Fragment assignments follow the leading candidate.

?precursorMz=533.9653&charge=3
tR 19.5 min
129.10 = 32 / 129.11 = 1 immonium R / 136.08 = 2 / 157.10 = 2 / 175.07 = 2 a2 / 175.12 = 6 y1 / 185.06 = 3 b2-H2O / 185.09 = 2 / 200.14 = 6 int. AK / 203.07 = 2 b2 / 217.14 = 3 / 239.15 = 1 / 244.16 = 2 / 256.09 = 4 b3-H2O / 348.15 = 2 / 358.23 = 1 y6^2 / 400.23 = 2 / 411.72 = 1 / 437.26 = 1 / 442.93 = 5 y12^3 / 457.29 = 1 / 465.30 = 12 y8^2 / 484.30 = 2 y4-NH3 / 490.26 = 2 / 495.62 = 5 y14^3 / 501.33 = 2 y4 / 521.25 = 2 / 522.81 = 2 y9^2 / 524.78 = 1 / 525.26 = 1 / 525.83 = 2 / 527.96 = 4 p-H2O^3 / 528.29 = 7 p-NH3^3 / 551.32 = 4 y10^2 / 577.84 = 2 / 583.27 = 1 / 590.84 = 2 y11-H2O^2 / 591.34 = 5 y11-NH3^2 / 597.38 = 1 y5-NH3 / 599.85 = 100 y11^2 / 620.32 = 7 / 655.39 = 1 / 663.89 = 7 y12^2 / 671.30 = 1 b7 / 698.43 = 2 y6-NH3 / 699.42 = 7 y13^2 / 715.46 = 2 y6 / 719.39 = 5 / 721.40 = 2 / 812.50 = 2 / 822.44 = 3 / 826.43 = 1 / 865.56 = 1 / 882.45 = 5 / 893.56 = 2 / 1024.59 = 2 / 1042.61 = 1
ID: DSAKPGDTITLGIRR, confident
Molecular formula: C67H118N22O23
Monoisotopic mass: 1598.8740 Da
Precursor mass error: +0.0 ppm
Share of listed intensity explained: 67%
Backbone bonds with an ion: 10 of 14
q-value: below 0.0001
Protein: Trypsin-like protein serine protease typically periplasmic contain C-terminal PDZ domain-like protein (Amuc_0670, B2UPX2)
Taxon: Akkermansia muciniphila
Order not shown by the fragments: T8-I9, T10-L11, G12-R14

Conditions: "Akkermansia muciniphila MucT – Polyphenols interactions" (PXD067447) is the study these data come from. Species of origin: Akkermansia muciniphila ATCC BAA-835. Sample details: strain: MucT (ATCC BAA-835); material: cells; medium: basal medium; treatment: vehicle control; time: 21 h. Protease for the digest: trypsin. Run on Orbitrap Exploris 480, fragmented with HCD.